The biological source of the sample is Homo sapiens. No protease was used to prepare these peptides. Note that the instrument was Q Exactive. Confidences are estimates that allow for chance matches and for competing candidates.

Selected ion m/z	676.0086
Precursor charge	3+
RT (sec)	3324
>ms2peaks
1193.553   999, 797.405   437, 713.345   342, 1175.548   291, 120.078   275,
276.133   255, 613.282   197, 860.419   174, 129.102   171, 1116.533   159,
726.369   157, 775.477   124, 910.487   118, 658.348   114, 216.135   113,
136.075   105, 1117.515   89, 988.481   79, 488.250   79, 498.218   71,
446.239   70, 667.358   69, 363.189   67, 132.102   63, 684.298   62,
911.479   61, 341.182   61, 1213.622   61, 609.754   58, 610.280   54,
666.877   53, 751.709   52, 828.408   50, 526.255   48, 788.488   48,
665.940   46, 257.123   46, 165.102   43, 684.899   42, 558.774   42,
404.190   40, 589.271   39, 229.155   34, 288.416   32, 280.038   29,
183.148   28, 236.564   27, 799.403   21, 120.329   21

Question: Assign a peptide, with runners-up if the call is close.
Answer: KSPDDAVFQQIALSYSKE
Posterior probability: 0.99
Alternative assignments: none found

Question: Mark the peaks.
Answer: 363.189 = y3 +SKE | 526.255 = y4 +Y | 613.282 = y5 +S | 726.369 = y6 +L | 797.405 = y7 +A | 910.487 = y8 +I | 216.135 = b2 +KS | 713.345 = b7 | 860.419 = b8 +F | 988.481 = b9 +Q | 1116.533 = b10 +Q | 558.774 = b10²⁺ | 257.123 = int(QQ) | 276.133 = int(FQ) | 446.239 = int(AVFQ) | 498.218 = int(PDDAV) | 120.078 = immonium F | 136.075 = immonium Y

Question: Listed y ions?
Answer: y3, y4, y5, y6, y7 and y8.

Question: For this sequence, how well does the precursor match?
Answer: The calculated m/z equals 676.0091; accordingly, the error equals -0.7 ppm.

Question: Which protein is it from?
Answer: Carboxypeptidase D (CPD, O75976), residues 693 to 710.

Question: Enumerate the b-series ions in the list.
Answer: b2, b7, b8, b9 and b10.